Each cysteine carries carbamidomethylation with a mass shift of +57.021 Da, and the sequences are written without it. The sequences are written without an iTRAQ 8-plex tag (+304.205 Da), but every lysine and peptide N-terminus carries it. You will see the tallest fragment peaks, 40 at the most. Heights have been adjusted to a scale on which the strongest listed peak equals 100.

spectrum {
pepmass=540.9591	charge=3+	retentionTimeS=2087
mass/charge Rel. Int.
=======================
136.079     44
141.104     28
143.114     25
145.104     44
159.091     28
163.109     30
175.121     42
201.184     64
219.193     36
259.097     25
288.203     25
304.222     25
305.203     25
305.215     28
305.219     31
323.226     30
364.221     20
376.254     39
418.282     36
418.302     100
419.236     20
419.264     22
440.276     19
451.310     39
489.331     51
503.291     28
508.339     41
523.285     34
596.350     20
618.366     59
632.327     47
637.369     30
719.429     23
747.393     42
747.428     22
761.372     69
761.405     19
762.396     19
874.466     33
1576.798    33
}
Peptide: LAEEIEENTLR
Est. probability: 99%
Chemical formula: C62[13C]7H117N18[15N]O25
Calculated monoisotopic mass: 1619.8673 Da
Precursor error: -7.3 ppm
Intensity explained: 34%
Cleavages seen: 9 of 10
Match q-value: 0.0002
Stretches of unproven order: N8-T9
Peak identities: y1 (175.121), y2 (288.203), b1 (418.302), b2 (489.331), y4 (503.291), b3 (618.366), y5 (632.327), b4 (747.428), y6 (761.372), y7 (874.466)

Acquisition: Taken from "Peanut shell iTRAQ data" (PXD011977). The sample is from Arachis hypogaea. Conditions of this sample: run type: fraction series; material: shell; extract: high-pH reversed-phase peptide fraction; itraq channels: mixed treatment conditions. The proteins had been digested by trypsin. The experiment used TripleTOF 5600 as its mass spectrometer.